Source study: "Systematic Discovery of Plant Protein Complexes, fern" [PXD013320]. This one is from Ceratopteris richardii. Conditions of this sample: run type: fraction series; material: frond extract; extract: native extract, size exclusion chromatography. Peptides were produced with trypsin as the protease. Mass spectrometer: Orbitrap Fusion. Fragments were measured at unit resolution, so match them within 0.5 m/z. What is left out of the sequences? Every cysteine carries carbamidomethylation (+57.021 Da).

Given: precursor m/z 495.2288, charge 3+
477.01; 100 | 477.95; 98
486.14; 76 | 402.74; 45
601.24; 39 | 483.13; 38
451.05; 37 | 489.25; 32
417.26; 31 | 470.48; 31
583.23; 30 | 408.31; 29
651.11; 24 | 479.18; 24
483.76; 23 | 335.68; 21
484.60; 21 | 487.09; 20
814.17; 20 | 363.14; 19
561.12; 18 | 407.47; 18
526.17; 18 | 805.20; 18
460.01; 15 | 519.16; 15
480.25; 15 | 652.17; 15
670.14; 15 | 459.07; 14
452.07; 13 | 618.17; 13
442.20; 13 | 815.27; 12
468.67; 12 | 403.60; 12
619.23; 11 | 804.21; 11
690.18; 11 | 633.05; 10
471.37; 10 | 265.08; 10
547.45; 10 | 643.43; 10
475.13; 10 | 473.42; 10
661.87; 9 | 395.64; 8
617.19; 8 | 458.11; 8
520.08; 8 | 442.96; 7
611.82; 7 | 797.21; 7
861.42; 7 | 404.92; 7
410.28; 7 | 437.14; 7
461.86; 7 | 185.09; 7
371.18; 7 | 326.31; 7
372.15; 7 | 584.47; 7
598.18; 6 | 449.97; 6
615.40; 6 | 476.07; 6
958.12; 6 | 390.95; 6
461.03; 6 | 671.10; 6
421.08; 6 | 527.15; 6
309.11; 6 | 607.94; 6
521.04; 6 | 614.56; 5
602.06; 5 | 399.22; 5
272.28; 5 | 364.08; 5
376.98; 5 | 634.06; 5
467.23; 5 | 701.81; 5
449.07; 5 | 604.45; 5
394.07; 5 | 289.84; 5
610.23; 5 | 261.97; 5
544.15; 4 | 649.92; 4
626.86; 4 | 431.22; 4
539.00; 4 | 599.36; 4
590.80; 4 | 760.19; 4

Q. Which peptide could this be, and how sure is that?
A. YTDGTIYSGYTSR - 99%

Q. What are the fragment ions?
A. y11-H2O++ (601.24); b8++ (451.05); prec-H2O+++ (489.25); y7++ (417.26); y5+ (583.23); y6++ (335.68); y3+ (363.14); b10++ (561.12); y4+ (526.17); y6+ (670.14); b8-H2O++ (442.20); b2+ (265.08); b4+ (437.14); y6+ isotope (671.10); y4+ isotope (527.15); y3+ isotope (364.08); y11++ (610.23)